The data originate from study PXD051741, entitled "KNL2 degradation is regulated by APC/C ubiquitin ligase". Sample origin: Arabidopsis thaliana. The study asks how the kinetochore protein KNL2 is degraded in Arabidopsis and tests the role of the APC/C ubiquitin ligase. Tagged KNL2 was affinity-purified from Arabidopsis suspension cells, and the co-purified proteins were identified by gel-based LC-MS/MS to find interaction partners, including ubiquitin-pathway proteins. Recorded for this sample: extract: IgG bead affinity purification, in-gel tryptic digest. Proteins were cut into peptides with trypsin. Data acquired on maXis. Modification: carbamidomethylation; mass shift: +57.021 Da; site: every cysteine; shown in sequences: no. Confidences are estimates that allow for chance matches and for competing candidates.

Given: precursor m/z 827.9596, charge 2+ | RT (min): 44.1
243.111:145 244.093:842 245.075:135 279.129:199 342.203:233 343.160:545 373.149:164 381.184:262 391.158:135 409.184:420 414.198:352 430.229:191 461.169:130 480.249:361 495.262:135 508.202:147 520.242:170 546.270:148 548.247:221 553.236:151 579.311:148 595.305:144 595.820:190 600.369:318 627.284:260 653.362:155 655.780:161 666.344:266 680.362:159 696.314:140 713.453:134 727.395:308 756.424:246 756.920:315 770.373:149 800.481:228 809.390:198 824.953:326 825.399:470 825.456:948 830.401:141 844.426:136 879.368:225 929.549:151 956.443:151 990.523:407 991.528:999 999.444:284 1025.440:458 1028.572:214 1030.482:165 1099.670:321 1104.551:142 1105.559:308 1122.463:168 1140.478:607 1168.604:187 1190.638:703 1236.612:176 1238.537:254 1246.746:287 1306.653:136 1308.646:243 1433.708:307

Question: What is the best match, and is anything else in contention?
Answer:
  AAHEFASIELVNLIK (prob. 99%)

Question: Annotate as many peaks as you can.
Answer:
b4 409.184
b8++ 414.198
y10 1099.670
y13++ 756.920
y11 1246.746
a4 381.184
b6 627.284
b8-H2O 809.390
b11 1168.604
b9 956.443
b7-H2O 696.314

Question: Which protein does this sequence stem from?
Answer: Gamma-tubulin complex component 2 (GCP2, Q9C5H9), residues 343 to 357; number of other genes with the same peptide: 3.

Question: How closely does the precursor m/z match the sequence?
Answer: -2.6 ppm, based on a calculated m/z of 827.9618.